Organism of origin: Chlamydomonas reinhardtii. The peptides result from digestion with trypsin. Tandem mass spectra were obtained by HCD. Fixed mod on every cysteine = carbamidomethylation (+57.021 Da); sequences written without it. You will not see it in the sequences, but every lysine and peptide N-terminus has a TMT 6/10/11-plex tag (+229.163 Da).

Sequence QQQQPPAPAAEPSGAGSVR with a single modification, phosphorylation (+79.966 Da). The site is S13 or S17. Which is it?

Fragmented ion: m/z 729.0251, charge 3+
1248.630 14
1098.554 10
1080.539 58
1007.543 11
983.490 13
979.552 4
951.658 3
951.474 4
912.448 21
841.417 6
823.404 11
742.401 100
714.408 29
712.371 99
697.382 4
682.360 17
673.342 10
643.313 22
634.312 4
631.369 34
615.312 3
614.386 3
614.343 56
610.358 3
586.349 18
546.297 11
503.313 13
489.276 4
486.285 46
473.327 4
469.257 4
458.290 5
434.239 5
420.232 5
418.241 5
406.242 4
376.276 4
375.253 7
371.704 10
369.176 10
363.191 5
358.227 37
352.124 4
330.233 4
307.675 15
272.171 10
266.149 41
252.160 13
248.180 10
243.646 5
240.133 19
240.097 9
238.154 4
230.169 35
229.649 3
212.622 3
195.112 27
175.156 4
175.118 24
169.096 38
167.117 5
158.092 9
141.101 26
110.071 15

On the basis of y4 at 418.241, y5 at 489.276 and y6 at 546.297, the site that fits is S13, not S17. The modification is placed on S13, which gives QQQQPPAPAAEPS(+79.97)GAGSVR.

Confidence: very high
Peaks accounted for: b4 (742.40) | y8-98 (712.37) | y12-98 (1080.54) | b3 (614.34) | b2 (486.29) | internal PPA (266.15) | internal PA (169.10) | b1 (358.23) | tag ion (230.17) | a4 (714.41) | internal PP (195.11) | internal PA-28 (141.10) | y1 (175.12) | y10-98 (912.45) | internal APA (240.13) | a3 (586.35) | y14-98 (1248.63) | y11-98 (983.49) | b7 (1007.54) | y6 (546.30) | internal PAAE (369.18) | y15-98^2+ (673.34) | y1-17 (158.09) | y9-98 (841.42) | a2 (458.29) | internal PP-28 (167.12) | y4 (418.24) | internal PPAPA (434.24) | a7 (979.55) | a1 (330.23) | b2-17 (469.26) | y5 (489.28) | y7-98 (615.31)